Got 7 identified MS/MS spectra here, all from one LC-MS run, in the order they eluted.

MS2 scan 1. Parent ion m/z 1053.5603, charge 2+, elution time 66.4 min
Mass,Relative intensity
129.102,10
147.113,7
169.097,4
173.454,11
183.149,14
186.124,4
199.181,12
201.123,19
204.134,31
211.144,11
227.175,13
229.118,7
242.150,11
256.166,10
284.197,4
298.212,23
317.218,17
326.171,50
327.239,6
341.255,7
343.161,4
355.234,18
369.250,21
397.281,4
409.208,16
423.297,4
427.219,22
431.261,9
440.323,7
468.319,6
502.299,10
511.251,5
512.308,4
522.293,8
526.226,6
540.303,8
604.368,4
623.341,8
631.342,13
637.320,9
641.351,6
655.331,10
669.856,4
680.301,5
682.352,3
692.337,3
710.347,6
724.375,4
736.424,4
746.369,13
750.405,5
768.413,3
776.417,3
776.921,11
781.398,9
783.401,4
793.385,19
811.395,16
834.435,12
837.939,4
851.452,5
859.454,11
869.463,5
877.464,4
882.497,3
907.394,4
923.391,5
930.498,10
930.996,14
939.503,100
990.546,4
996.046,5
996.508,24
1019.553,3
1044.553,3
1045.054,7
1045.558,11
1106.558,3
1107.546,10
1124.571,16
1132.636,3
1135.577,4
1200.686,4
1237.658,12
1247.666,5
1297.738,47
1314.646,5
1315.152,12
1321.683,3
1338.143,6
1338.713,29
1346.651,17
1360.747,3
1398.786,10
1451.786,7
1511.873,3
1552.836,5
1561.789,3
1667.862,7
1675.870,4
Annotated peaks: 147.113 y1, 204.134 y2, 317.218 y3, 431.261 y4, 502.299 y5, 631.342 y6, 746.369 y7, 859.454 y8, 996.508 y9, 1124.571 y10, 1237.658 y11, 1338.713 y12, 669.856 y12 2+, 1451.786 y13, 1552.836 y14, 776.921 y14 2+, 1667.862 y15, 834.435 y15 2+, 939.503 y17 2+, 996.046 y18 2+, 229.118 b2, 326.171 b3, 655.331 b6, 768.413 b7, 869.463 b8, 1247.666 b11, 1360.747 b12, 1675.870 b15, 129.102 y1-H2O, 186.124 y2-H2O, 1106.558 y10-H2O, 1107.546 y10-NH3, 1321.683 y12-NH3, 930.498 y17-H2O 2+, 930.996 y17-NH3 2+, 637.320 b6-H2O, 750.405 b7-H2O, 851.452 b8-H2O, 201.123 a2, 1044.553 precursor-H2O 2+, 1045.054 precursor-NH3 2+, 183.149 internal-IP-CO, 211.144 internal-IP, 242.150 internal-LQ, 427.219 internal-PIDT, 540.303 internal-PIDTI, 641.351 internal-PIDTIT, 1045.558 precursor-NH3 2+ iso1
Shortlist:
- DIPIDTITLQHIDEANIGK [0.99]
PTMs: none
Intensity explained: 59%
Measured neutral mass: 2105.106 Da

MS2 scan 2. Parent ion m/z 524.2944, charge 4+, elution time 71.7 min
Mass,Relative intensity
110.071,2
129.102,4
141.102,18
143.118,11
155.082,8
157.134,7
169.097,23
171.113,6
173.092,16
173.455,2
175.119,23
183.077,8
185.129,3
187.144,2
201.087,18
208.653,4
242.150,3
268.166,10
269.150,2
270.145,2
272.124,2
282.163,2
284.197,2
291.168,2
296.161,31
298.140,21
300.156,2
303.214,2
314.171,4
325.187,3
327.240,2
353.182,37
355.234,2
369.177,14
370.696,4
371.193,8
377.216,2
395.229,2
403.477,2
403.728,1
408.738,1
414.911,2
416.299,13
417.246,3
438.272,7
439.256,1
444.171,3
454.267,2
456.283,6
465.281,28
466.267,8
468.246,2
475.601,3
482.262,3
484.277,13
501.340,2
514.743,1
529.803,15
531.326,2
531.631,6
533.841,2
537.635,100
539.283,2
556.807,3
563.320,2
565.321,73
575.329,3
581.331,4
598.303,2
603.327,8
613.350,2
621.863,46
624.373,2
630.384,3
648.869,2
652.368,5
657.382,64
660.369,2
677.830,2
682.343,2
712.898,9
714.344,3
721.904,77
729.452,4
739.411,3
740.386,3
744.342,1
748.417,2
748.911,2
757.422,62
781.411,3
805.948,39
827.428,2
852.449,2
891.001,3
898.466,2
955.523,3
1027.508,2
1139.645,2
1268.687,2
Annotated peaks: 175.119 y1, 303.214 y2, 416.299 y3, 208.653 y3 2+, 531.326 y4, 660.369 y5, 408.738 y6 2+, 465.281 y7 2+, 529.803 y8 2+, 565.321 y9 2+, 377.216 y9 3+, 621.863 y10 2+, 414.911 y10 3+, 657.382 y11 2+, 721.904 y12 2+, 757.422 y13 2+, 805.948 y14 2+, 537.635 y14 3+, 575.329 y15 3+, 891.001 y16 2+, 201.087 b2, 314.171 b3, 371.193 b4, 484.277 b5, 581.331 b6, 652.368 b7, 781.411 b8, 852.449 b9, 556.807 y9-NH3 2+, 613.350 y10-NH3 2+, 648.869 y11-NH3 2+, 712.898 y12-H2O 2+, 748.417 y13-H2O 2+, 748.911 y13-NH3 2+, 183.077 b2-H2O, 296.161 b3-H2O, 353.182 b4-H2O, 466.267 b5-H2O, 563.320 b6-H2O, 173.092 a2, 456.283 a5, 624.373 a7, 141.102 internal-PA-CO, 143.118 internal-LG-CO, 157.134 internal-AL-CO, 169.097 internal-PA, 171.113 internal-LG, 185.129 internal-AL, 242.150 internal-ALG, 268.166 internal-GLP, 272.124 internal-AEA, 284.197 internal-LGL, 298.140 internal-PAE, 355.234 internal-ALGL, 369.177 internal-PAEA, 482.262 internal-PAEAI
Shortlist:
- EALGLPAEAIAEIREDLKR [0.99]
PTMs: none
Intensity explained: 88%
Measured neutral mass: 2093.148 Da

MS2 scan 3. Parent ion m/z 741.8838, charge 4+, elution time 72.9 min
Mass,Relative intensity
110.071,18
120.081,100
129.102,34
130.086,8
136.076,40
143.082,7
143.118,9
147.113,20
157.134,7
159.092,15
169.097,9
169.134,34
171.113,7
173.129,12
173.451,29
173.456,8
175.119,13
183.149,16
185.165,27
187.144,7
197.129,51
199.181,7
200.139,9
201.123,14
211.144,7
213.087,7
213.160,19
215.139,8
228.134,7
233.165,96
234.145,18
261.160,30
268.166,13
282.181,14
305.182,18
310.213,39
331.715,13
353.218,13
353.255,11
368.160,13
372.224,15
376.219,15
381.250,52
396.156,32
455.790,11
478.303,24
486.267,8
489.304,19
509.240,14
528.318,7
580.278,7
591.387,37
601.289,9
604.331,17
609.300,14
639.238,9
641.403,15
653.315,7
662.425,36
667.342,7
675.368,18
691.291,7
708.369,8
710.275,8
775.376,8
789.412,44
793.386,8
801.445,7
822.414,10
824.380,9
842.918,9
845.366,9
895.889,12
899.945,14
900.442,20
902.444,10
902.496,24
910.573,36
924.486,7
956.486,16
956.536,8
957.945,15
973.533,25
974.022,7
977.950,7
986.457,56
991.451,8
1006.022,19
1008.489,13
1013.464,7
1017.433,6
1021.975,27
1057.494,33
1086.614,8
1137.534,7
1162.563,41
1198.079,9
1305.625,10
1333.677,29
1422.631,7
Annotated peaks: 147.113 y1, 234.145 y2, 305.182 y3, 376.219 y4, 489.304 y5, 604.331 y6, 675.368 y7, 789.412 y8, 902.496 y9, 1333.677 y13, 667.342 y13 2+, 793.386 y15 2+, 842.918 y16 2+, 957.945 y18 2+, 986.457 y19 2+, 1021.975 y20 2+, 1057.494 y21 2+, 1162.563 y23 2+, 775.376 y23 3+, 1198.079 y24 2+, 261.160 b2, 641.403 b6, 129.102 y1-H2O, 130.086 y1-NH3, 977.950 y19-NH3 2+, 1013.464 y20-NH3 2+, 233.165 a2, 143.082 internal-AA, 169.097 internal-AP, 169.134 internal-PV-CO, 183.149 internal-IP-CO, 185.165 internal-VI-CO, 197.129 internal-PV, 200.139 internal-NI-CO, 211.144 internal-IP, 213.160 internal-VI, 228.134 internal-NI, 282.181 internal-IAP, 310.213 internal-IPV, 353.218 internal-APIA, 381.250 internal-PVIA, 478.303 internal-PVIAP, 591.387 internal-PVIAPI, 110.071 immonium H, 120.081 immonium F, 136.076 immonium Y
Shortlist:
- FIPVIAPIAAGDDVDHPGYNINADLAASK [0.99]
PTMs: none
Intensity explained: 64%
Measured neutral mass: 2963.506 Da

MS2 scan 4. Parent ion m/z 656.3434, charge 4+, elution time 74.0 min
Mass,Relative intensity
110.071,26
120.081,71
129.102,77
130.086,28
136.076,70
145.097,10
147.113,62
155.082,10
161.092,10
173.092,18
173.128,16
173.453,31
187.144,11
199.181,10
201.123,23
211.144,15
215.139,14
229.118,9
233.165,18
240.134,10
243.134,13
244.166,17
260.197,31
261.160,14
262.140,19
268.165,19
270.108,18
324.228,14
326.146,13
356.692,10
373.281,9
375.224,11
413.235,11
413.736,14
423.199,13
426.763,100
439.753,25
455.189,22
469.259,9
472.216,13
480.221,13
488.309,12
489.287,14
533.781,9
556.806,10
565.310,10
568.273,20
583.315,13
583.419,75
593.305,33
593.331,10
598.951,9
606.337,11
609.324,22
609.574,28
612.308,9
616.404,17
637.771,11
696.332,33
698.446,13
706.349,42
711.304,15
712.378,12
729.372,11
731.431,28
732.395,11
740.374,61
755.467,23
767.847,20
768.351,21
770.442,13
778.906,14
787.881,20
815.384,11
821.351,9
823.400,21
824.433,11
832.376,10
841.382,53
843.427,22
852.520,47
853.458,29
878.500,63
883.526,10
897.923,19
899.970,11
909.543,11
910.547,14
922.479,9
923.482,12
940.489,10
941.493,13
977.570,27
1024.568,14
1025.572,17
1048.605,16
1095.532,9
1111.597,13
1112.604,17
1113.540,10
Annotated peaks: 147.113 y1, 262.140 y2, 375.224 y3, 488.309 y4, 616.404 y5, 731.431 y6, 878.500 y7, 439.753 y7 2+, 977.570 y8, 489.287 y8 2+, 1048.605 y9, 606.337 y10 2+, 729.372 y12 2+, 778.906 y13 2+, 843.427 y14 2+, 899.970 y15 2+, 609.324 y20 4+, 326.146 b3, 455.189 b4, 568.273 b5, 696.332 b6, 824.433 b7, 469.259 b8 2+, 533.781 b9 2+, 583.315 b10 2+, 706.349 b12 2+, 787.881 b13 2+, 823.400 b14 2+, 129.102 y1-H2O, 130.086 y1-NH3, 161.092 a2, 110.071 immonium H, 120.081 immonium F, 136.076 immonium Y, 609.574 y20 4+ iso1
Shortlist:
- TSHEIQKIEVMDYAVFDKLLDK [0.99]
PTMs: none
Intensity explained: 43%
Measured neutral mass: 2621.344 Da

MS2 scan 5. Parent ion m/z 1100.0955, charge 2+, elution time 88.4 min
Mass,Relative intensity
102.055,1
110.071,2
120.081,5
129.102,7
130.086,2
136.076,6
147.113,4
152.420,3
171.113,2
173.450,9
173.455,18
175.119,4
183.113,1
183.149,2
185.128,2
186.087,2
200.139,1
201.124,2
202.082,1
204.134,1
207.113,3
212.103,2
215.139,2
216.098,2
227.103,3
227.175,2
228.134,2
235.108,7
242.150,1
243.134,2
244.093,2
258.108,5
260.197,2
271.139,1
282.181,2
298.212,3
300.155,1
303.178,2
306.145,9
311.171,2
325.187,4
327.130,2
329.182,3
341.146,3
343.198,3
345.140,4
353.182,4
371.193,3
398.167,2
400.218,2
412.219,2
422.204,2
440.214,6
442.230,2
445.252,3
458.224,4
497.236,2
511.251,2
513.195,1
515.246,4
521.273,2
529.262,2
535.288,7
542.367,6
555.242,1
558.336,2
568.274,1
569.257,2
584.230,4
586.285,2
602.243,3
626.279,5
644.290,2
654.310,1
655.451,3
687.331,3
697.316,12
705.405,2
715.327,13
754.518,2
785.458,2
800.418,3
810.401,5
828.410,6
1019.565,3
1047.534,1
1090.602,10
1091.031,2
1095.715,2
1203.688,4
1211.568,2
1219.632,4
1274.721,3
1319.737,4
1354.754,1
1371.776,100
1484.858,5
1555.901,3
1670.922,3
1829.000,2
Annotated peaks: 175.119 y1, 303.178 y2, 445.252 y4, 558.336 y5, 705.405 y6, 1019.565 y9, 1090.602 y10, 1203.688 y11, 1274.721 y12, 1371.776 y13, 1484.858 y14, 1555.901 y15, 1670.922 y16, 1829.000 y18, 258.108 b3, 371.193 b4, 458.224 b5, 529.262 b6, 644.290 b7, 715.327 b8, 828.410 b9, 1354.754 y13-NH3, 353.182 b4-H2O, 440.214 b5-H2O, 511.251 b6-H2O, 626.279 b7-H2O, 697.316 b8-H2O, 810.401 b9-H2O, 102.055 a1, 343.198 a4, 687.331 a8, 800.418 a9, 171.113 internal-GI, 183.113 internal-IS-H2O, 185.128 internal-AI, 201.124 internal-IS, 216.098 internal-TN, 242.150 internal-AGI, 271.139 internal-AAQ, 282.181 internal-AIP, 300.155 internal-DAI, 329.182 internal-AGIS, 345.140 internal-SADA, 400.218 internal-IATN, 120.081 immonium F
Shortlist:
- EAGISADAIPAIATNVFLAAQR [0.99]
PTMs: none
Intensity explained: 59%
Measured neutral mass: 2198.176 Da

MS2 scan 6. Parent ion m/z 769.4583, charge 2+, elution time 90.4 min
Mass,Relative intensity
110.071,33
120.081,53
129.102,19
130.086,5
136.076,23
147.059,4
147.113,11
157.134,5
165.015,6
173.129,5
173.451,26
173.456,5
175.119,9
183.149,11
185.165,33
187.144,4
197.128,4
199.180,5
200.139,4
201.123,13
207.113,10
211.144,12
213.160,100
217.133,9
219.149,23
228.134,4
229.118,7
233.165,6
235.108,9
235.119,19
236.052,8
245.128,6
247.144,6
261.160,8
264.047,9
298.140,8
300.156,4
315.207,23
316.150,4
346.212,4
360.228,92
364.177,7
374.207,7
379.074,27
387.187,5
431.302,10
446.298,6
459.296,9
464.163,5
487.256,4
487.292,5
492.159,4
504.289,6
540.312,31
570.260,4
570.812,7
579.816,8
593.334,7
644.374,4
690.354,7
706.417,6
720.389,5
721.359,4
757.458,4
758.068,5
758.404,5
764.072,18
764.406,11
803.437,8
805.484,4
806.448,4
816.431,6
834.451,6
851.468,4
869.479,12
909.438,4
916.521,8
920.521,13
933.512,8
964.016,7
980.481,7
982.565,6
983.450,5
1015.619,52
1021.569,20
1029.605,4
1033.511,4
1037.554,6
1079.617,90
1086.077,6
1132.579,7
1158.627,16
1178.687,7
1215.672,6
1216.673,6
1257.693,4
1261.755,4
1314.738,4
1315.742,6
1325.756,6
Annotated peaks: 147.113 y1, 446.298 y4, 593.334 y5, 706.417 y6, 869.479 y7, 982.565 y8, 1079.617 y9, 540.312 y9 2+, 1178.687 y10, 1325.756 y11, 213.160 b2, 360.228 b3, 459.296 b4, 129.102 y1-H2O, 130.086 y1-NH3, 805.484 y7-CH4SO, 851.468 y7-H2O, 1015.619 y9-CH4SO, 1261.755 y11-CH4SO, 185.165 a2, 431.302 a4, 173.129 internal-SL-CO, 183.149 internal-PL-CO, 197.128 internal-VP, 201.123 internal-SL, 211.144 internal-PL, 219.149 internal-FV-CO, 233.165 internal-LF-CO, 247.144 internal-FV, 261.160 internal-LF, 374.207 internal-PLY, 487.292 internal-PLYL, 721.359 internal-PLYLM(ox)S, 120.081 immonium F, 136.076 immonium Y
Shortlist:
- VLFVPLYLM(ox)SLVK [0.99]
PTMs: oxidation on M9
Intensity explained: 57%
Measured neutral mass: 1536.902 Da

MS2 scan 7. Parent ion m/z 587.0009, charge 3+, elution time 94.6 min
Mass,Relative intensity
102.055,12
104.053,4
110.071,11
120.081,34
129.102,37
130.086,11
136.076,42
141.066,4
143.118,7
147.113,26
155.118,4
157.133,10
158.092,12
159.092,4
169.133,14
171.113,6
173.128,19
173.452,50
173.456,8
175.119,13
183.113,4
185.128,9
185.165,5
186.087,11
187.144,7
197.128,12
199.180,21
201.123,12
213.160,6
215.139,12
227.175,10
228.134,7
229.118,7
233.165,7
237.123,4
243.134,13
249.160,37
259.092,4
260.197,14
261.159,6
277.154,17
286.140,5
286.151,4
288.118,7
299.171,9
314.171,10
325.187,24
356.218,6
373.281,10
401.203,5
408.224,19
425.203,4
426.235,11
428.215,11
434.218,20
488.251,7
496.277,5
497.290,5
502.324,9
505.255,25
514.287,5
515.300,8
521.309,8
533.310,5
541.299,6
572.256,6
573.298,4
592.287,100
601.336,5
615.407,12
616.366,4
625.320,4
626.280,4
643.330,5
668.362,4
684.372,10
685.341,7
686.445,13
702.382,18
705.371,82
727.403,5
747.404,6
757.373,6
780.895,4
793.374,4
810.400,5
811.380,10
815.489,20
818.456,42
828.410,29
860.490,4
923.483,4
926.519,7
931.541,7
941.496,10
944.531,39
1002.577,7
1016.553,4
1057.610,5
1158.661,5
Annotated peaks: 147.113 y1, 260.197 y2, 373.281 y3, 187.144 y3 2+, 502.324 y4, 615.407 y5, 686.445 y6, 815.489 y7, 944.531 y8, 1057.610 y9, 1158.661 y10, 277.154 b2, 601.336 b5, 702.382 b6, 129.102 y1-H2O, 130.086 y1-NH3, 926.519 y8-H2O, 684.372 b6-H2O, 249.160 a2, 314.171 internal-EAL, 325.187 internal-PVQ, 356.218 internal-LEI, 426.235 internal-PVQT, 488.251 internal-YPVQ, 668.362 internal-PVQTIE, 102.055 immonium E, 136.076 immonium Y
Shortlist:
- IYPVQTIEEALEIIK [0.99]
PTMs: none
Intensity explained: 33%
Measured neutral mass: 1757.981 Da

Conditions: Organisms in this study: Sulfurospirillum multivorans and Sulfurospirillum cavolei NBRC 109482. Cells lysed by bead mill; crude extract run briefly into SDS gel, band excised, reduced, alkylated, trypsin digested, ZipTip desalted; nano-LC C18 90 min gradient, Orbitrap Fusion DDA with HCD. Sample details: material: cells; extract: crude extract, short SDS gel cleanup. The peptides result from digestion with trypsin. Instrument: Orbitrap Fusion, HCD.